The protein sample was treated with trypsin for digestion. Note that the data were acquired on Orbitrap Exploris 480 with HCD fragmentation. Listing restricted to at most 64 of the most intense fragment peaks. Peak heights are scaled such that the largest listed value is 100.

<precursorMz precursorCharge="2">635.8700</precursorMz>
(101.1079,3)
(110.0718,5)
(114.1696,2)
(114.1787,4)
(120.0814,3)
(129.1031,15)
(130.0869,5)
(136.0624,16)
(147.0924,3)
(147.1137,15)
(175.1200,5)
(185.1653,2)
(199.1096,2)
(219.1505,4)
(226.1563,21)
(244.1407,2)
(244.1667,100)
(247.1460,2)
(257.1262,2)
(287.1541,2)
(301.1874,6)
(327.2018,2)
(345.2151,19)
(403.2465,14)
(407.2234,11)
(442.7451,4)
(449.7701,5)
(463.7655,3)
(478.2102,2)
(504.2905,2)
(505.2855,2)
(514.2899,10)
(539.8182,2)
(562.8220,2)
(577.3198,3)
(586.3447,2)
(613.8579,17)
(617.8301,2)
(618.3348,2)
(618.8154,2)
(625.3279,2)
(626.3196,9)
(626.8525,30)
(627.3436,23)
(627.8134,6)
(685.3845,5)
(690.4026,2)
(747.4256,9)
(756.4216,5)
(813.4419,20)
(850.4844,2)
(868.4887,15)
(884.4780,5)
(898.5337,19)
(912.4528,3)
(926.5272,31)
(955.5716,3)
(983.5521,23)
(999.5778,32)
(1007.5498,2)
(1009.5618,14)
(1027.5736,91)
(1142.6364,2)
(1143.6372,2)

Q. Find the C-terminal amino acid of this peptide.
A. That is lysine (K).

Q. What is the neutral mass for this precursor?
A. Neutral mass: 1269.725 Da; formula: (m/z − 1.00728) × 2.

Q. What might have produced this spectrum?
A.
1. VFRPGQAGITPK [secure]

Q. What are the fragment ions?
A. y1 at 147.1137; y2 at 244.1667; y3 at 345.2151; y9 at 868.4887; b2 at 247.1460; b3 at 403.2465; b6 at 685.3845; b7 at 756.4216; b8 at 813.4419; b8²⁺ at 407.2234; b9 at 926.5272; b9²⁺ at 463.7655; b10 at 1027.5736; b10²⁺ at 514.2899; b11²⁺ at 562.8220; y1-H2O at 129.1031; y1-NH3 at 130.0869; y2-H2O at 226.1563; y3-H2O at 327.2018; y9-H2O at 850.4844; y10-NH3²⁺ at 504.2905; b10-H2O at 1009.5618; b10-H2O²⁺ at 505.2855; a2 at 219.1505; a9 at 898.5337; a10 at 999.5778; int. TP at 199.1096; int. GQA at 257.1262; K immonium at 101.1079; F immonium at 120.0814

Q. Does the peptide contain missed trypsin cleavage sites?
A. No, none.